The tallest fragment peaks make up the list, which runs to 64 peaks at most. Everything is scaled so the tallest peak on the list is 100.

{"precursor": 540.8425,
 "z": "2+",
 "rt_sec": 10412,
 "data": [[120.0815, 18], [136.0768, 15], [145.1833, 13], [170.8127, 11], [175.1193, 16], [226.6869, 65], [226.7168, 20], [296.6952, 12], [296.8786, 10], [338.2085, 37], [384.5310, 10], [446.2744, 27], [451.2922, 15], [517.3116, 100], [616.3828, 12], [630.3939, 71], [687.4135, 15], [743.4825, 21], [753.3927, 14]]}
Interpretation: [Gln->pyro-Glu]-QLLLIAGLTR
ID confidence: 99%
Other possibilities: none
Mods: cyclisation to pyroglutamate on the N-terminus | Elemental formula: C50H89N13O13 | Calculated monoisotopic mass: 1079.6703 Da | Precursor error: +0.2 ppm | Bond coverage: 5 of 9 | Source protein: Cell division cycle protein 23 homolog (CDC23, Q9UJX2) | Protein positions: 35-44 | Taxon: Homo sapiens
Ions assigned:
ion	m/z
y1	175.1193
b3	338.2085
y4	446.2744
b4	451.2922
y5	517.3116
y6	630.3939
y7	743.4825

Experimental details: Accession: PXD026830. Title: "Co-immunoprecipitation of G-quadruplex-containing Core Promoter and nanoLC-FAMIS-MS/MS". This sample is of Homo sapiens origin. The sample: strain: HEK293T; material: nuclear extract; extract: pull-down with biotinylated G4-containing core promoter DNA; treatment: TMPyP4; dose: 20 µM. The proteins underwent trypsin digestion. Precursors were fragmented using HCD; instrument: Orbitrap Exploris 480.